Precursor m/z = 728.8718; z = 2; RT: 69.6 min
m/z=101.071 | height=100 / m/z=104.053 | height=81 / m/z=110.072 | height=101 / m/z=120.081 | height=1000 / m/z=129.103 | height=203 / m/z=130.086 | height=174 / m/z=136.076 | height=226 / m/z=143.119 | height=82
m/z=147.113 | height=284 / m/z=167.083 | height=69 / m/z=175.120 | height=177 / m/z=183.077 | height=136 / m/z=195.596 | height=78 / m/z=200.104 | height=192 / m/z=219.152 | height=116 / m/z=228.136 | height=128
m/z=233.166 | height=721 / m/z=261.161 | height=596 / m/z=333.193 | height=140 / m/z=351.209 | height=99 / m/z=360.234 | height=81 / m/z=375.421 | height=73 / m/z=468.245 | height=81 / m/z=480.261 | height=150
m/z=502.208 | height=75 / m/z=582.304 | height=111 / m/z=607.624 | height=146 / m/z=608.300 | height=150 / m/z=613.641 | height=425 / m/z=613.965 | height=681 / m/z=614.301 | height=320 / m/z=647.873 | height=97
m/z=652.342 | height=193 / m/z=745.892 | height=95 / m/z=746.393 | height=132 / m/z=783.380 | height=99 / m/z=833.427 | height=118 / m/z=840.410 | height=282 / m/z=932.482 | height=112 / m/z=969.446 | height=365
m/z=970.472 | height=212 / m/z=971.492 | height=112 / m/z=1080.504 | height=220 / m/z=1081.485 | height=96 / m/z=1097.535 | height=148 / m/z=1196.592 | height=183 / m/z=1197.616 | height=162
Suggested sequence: IFVQEGMATFWK, 99%
Modifications: none
Molecular formula: C70H101N15O17S
Matched intensity: 50%
Bonds covered: 9 of 11
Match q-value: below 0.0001
From protein: Uncharacterized mitochondrial carrier YFR045W (YFR045W, P43617)
Taxon: Saccharomyces cerevisiae
Measured neutral mass: 1455.729 Da
Fragment annotation: 120.08 [imm. F] | 233.17 [a2+] | 261.16 [b2+] | 969.45 [y8+] | 147.11 [y1+] | 840.41 [y7+] | 129.10 [y1-H2O+] | 652.34 [y5+] | 1196.59 [y10+] | 130.09 [y1-NH3+] | 480.26 [y3+] | 333.19 [y2+] | 228.14 [int VQ] | 101.07 [imm. Q] | 783.38 [y6+] | 360.23 [b3+] | 104.05 [imm. M]

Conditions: In terms of species, the sample is from Saccharomyces cerevisiae. Percoll-gradient purified mitochondria from YPGlyA-grown cells, guanidine lysis, acetone precipitation, tryptic digestion; Evosep One with Orbitrap Exploris 480, DDA positive mode; searches include phosphoadenosine (HKSTY) and phosphorylation variable modifications. The sample: material: mitochondria; genotype: wild type; method: Orbitrap Exploris 480, DDA positive mode. The proteins underwent trypsin digestion. Precursor fragmentation: HCD.